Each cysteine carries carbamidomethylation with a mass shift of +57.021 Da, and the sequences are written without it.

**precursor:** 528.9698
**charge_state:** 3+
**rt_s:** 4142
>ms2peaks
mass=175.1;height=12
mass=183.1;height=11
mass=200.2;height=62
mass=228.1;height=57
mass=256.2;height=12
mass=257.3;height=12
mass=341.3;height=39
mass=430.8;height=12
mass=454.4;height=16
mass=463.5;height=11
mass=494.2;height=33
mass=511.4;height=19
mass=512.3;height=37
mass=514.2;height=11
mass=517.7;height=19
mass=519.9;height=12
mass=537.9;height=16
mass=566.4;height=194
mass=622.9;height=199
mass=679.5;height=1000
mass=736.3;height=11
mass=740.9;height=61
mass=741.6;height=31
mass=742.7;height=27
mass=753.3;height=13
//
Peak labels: 566.4 y10++ | 622.9 y11++ | 679.5 y12++ | 228.1 b2 | 341.3 b3 | 741.6 y6-H2O | 494.2 b5-NH3 | 200.2 a2
Ranked matches: {"NILLGVDTQLKNEK": "very likely, 90%"}
Formula: C69H121N19O23
Error: -0.4 ppm
Explained intensity: 84%
Cleavages seen: 3 of 13
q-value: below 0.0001
Protein's organism: Staphylococcus aureus
Neutral mass: 1583.888 Da

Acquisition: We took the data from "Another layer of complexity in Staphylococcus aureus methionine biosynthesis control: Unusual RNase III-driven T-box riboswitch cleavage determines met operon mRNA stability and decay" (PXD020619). The sample under study is from Staphylococcus aureus subsp. aureus str. Newman. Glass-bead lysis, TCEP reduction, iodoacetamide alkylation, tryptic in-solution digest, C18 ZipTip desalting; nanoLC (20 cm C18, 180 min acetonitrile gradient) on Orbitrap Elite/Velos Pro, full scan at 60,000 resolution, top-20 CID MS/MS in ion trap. Recorded for this sample: strain: Newman; material: cells; medium: chemically defined medium without methionine; treatment: methionine addition after methionine deprivation; dose: 10 mM methionine; time: 60 min after methionine addition; method: Orbitrap Elite, label-free. Peptides were generated by digestion with trypsin. The method of fragmentation was CID. Fragment m/z values are accurate only to about 0.5.